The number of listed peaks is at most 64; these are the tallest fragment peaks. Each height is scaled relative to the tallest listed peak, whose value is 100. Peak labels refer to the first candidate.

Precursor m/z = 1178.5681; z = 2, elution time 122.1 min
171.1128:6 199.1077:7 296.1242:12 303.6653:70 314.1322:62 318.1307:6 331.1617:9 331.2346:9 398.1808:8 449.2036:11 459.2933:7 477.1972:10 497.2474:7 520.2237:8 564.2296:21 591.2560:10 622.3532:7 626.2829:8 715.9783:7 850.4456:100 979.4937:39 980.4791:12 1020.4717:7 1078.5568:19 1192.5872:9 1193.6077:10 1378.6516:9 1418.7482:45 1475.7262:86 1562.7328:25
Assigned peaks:
int(GL) 171.1128
int(PT) 199.1077
int(PTD-H2O) 296.1242
int(PTD) 314.1322
y3 331.2346
int(PWN) 398.1808
y4 459.2933
int(PTDY) 477.1972
int(PWNV) 497.2474
int(PMYQ) 520.2237
int(PTDYS) 564.2296
int(PMYQA) 591.2560
y5 622.3532
y7 850.4456
y8 979.4937
y9 1078.5568
y10 1192.5872
y12 1475.7262
Sequence: FGLPTDYSPWNVEPMYQALK (highly likely, 90%)
Modifications: none; Calculated mass: 2355.1246 Da; Error: -1.2 ppm; Share of listed intensity explained: 66%; Cleavages seen: 8 of 19; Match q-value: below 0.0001; From protein: 3-dehydroquinate synthase (aroB, Q8DUW2); Order not fixed by the main ion series: F1-S8, P9-W10, P14-M15, A18-K20

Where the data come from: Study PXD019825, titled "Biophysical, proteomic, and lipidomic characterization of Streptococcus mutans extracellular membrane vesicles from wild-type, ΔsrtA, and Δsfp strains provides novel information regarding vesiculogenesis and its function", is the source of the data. Sample species: Streptococcus mutans serotype C. Recorded for this sample: material: cytoplasmic membrane; medium: Terleckyj defined medium; genotype: wild type. Peptides were generated by digestion with trypsin. The instrument was Q Exactive HF.